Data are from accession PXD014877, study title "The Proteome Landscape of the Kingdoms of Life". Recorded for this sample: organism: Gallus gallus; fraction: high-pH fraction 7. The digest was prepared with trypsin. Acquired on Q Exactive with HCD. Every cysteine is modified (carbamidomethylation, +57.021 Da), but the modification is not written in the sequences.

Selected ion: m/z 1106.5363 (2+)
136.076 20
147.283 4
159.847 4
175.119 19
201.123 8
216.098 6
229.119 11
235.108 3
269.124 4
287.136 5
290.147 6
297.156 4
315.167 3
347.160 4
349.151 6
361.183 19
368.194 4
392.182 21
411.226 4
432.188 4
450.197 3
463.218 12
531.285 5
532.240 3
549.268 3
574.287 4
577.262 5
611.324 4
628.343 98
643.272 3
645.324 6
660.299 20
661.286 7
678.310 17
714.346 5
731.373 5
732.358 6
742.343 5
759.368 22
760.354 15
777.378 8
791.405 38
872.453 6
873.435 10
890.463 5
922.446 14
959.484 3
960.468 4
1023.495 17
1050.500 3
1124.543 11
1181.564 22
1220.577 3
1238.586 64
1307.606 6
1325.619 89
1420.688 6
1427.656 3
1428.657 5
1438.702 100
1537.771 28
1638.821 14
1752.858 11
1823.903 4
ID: DLFANNVLSGGTTMYPGIADR (confidence 99%)
Precursor mass error: -2.2 ppm; Intensity explained: 67%; Bonds covered: 15 of 20; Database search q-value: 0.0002; Residues the ladder does not order: D1-L2, F3-N6, G17-I18
Peaks accounted for: 1438.702 -> y14+ | 628.343 -> y6+ | 1325.619 -> y13+ | 1238.586 -> y12+ | 791.405 -> y7+ | 1537.771 -> y15+ | 1181.564 -> y11+ | 136.076 -> immonium Y | 175.119 -> y1+ | 361.183 -> y3+ | 1023.495 -> y9+ | 922.446 -> y8+ | 229.119 -> b2+ | 1124.543 -> y10+ | 201.123 -> a2+ | 1420.688 -> y14-H2O+ | 1307.606 -> y13-H2O+ | 290.147 -> y2+ | 216.098 -> internal-GGT | 531.285 -> y5+ | 315.167 -> internal-LSGG | 1220.577 -> y12-H2O+